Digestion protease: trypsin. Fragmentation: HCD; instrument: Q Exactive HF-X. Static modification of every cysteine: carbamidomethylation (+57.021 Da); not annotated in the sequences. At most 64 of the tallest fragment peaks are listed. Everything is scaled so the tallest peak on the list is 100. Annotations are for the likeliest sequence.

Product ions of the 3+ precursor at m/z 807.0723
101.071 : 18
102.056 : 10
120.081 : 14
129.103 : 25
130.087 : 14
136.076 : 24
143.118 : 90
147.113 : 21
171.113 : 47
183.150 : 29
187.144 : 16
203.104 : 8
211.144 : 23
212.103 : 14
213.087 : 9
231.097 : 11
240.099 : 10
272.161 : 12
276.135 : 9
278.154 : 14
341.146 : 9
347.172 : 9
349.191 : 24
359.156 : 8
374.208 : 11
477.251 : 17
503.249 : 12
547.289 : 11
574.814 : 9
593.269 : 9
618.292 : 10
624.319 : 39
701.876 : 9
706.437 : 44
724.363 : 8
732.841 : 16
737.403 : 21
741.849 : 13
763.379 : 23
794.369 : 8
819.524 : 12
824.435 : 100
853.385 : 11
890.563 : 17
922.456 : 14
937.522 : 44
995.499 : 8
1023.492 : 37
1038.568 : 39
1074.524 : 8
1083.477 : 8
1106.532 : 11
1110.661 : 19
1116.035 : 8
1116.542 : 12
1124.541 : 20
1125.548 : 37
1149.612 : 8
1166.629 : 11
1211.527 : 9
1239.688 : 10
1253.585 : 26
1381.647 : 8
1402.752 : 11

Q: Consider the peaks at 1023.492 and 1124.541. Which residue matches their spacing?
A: The spacing of 101.049 matches threonine (T), whose residue mass is 101.048.

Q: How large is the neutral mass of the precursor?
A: First m/z − 1.00728, then × 3: 2418.195 Da.

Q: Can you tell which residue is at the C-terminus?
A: Lysine, i.e. K.

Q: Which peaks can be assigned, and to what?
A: y1+ +K 147.11, y2+ +M 278.15, y3+ +A 349.19, y4+ +Q 477.25, y5+ +F 624.32, y6+ +L 737.40, y7+ +S 824.44, y8+ +I 937.52, y9+ +T 1038.57, y10+ +Q 1166.63, y18++ 1074.52, b2+ +AV 171.11, b3+ +T 272.16, b7+ 763.38, b9+ +PY 1023.49, b10+ +T 1124.54, b11+ +E 1253.59, b12+ +Q 1381.65, b13++ +T 741.85, y1-H2O+ 129.10, y1-NH3+ 130.09, y10-H2O++ 574.81, y19-NH3++ 1116.54, b9-H2O++ 503.25, b10-H2O+ 1106.53, b11-H2O++ 618.29, b13-H2O++ 732.84, a2+ 143.12, a9+ 995.50, int TE-CO 203.10, int DP 213.09, int TE 231.10, int FQ 276.14, int TEQ-H2O 341.15, int FQA 347.17, int TEQ 359.16, imm Q 101.07, imm E 102.06, imm F 120.08, imm Y 136.08

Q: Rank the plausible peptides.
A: AVTGYRDPYTEQTISLFQAMK [confident]

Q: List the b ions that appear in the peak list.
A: b2, b3, b7, b9, b10, b11, b12 and b13.